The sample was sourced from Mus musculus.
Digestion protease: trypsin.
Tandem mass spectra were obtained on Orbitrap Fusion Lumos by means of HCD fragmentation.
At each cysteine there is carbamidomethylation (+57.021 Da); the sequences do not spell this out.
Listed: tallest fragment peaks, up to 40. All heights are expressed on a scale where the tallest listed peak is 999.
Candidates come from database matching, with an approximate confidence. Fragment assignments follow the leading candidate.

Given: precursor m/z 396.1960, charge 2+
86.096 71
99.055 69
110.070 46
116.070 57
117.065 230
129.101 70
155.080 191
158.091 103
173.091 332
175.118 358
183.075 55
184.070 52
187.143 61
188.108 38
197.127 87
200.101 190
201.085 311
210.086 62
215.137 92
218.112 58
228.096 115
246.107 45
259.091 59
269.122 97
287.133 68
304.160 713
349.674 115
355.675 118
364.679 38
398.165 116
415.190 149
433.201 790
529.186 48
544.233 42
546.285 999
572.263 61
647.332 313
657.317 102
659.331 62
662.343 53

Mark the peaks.
y4 = 546.285, y3 = 433.201, y2 = 304.160, y1 = 175.118, y5 = 647.332, a2 = 117.065, y3-H2O = 415.190, b3-H2O = 228.096, y1-NH3 = 158.091, int TL = 215.137, int TL-H2O = 197.127, immonium L/I = 86.096, y2-NH3 = 287.133, int TL-CO = 187.143, int EE = 259.091, a3 = 218.112, b3 = 246.107

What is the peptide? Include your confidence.
1) GSTLEER (confidence 98%)

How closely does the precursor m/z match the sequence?
Against the calculated m/z of 396.1983, the error is -5.9 ppm.